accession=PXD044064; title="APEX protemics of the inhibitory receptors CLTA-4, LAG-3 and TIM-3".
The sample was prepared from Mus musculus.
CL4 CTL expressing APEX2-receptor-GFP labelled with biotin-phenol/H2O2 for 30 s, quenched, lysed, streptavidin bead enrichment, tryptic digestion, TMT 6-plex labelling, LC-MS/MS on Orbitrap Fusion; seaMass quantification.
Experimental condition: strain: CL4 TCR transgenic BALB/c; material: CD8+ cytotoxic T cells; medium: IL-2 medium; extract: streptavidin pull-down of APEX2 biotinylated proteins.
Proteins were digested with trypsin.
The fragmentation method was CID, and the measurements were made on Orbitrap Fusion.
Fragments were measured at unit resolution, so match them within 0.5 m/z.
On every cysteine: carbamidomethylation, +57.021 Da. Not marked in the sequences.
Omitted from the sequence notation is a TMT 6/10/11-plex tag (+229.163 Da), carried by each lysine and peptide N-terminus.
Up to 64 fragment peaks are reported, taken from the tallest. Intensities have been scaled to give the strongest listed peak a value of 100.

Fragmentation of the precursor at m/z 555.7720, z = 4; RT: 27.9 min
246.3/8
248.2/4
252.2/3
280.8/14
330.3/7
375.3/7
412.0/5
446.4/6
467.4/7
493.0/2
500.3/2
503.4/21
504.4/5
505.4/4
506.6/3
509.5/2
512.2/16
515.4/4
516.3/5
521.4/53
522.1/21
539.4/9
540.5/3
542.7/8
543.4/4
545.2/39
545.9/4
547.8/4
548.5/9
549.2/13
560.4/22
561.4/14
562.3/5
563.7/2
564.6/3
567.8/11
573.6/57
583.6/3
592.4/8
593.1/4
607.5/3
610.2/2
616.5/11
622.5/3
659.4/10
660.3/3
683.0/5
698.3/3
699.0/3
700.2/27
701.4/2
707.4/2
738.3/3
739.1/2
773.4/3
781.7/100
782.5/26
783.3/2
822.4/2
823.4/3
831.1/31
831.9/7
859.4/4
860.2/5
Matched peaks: no ion series assigned
Putative peptide: no peptide assigned
Precursor neutral mass: 2219.059 Da